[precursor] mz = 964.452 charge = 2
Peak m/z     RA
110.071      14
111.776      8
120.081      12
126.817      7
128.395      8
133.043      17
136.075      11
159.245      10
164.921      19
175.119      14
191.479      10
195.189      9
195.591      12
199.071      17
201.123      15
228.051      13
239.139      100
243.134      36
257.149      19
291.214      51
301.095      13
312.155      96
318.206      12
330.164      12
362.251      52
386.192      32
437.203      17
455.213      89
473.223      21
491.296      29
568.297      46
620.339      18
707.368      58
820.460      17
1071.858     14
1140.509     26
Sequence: (ac)-TLESIMAC(cam)C(cam)LSEEAK(itraq4), probability 0.99
Source protein: Guanine nucleotide-binding protein G(q) subunit alpha (Gnaq, P21279) | Taxon: Mus musculus | Measured neutral mass: 1926.889 Da | Stretches of unproven order: T1-L2, I5-A7, C8-L10
Interpreted peaks:
imm(C(cam))	133.043
int. SI	201.123
b2-H2O	239.139
int. LE	243.134
b2	257.149
y1	291.214
int. LES-H2O	312.155
int. LES	330.164
y2	362.251
b3	386.192
b4-H2O	455.213
b4	473.223
y3	491.296
b5-H2O	568.297
y4	620.339
y5	707.368
y8	1140.509

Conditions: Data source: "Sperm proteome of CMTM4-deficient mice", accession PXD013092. The sample originates from Mus musculus. Digestion was done with trypsin. The spectra were recorded on Q Exactive.